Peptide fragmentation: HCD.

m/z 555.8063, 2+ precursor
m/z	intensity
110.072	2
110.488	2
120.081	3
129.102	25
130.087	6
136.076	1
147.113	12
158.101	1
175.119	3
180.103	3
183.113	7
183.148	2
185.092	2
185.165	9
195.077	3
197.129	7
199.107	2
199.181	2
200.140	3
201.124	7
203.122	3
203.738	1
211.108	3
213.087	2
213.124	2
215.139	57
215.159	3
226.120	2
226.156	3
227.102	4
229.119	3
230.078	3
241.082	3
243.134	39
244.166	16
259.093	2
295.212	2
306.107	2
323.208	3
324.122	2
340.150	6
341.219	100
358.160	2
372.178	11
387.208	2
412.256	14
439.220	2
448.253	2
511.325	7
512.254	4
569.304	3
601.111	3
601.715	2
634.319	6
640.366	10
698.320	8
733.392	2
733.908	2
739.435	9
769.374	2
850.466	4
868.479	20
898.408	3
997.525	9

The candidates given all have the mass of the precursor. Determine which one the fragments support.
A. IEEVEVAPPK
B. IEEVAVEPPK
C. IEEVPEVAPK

It's A: IEEVEVAPPK. Matching b and y ions: 11 for A, 9 for B and 8 for C.

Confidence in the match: high
Ions assigned: y3 at 341.219, a2 at 215.139, b2 at 243.134, y1-H2O at 129.102, y8 at 868.479, y2 at 244.166, y4 at 412.256, y1 at 147.113, b3 at 372.178, y6 at 640.366, y7 at 739.435, y9 at 997.525, int EV-CO at 201.124, y5 at 511.325, int EEV-H2O at 340.150, y1-NH3 at 130.087, y8-H2O at 850.466, int EV at 229.119, y2-H2O at 226.156, y3-H2O at 323.208, int EE-H2O at 241.082, int EV-H2O at 211.108, int EEV at 358.160, int EE at 259.093